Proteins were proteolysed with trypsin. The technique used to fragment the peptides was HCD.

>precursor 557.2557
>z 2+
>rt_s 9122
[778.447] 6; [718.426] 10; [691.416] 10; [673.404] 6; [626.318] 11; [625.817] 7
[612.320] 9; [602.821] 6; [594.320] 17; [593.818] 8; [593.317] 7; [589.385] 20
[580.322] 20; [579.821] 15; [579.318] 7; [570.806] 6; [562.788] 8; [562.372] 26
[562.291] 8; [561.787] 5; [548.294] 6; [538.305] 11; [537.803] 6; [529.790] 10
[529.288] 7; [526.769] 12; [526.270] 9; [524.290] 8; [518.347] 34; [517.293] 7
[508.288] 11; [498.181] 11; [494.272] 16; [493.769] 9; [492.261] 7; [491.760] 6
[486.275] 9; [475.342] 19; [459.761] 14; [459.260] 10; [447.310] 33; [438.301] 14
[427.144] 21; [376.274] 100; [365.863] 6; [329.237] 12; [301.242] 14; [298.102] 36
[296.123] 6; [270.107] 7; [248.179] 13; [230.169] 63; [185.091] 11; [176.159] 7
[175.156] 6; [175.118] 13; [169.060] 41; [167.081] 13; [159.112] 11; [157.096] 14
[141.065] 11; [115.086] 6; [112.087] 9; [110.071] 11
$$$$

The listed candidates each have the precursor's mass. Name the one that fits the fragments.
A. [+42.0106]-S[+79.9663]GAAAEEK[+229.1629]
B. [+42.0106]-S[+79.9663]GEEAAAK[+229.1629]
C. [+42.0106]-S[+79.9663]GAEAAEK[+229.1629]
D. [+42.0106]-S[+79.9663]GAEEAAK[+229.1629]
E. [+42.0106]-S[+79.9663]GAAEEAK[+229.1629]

Answer: B

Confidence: firm
Annotated peaks: 376.27 is y1 | 447.31 is y2 | 518.35 is y3 | 589.39 is y4 | 718.43 is y5 | 169.06 is b2-H3PO4 | 298.10 is b3-H3PO4 | 427.14 is b4-H3PO4 | 498.18 is b5-H3PO4 | 230.17 is tag ion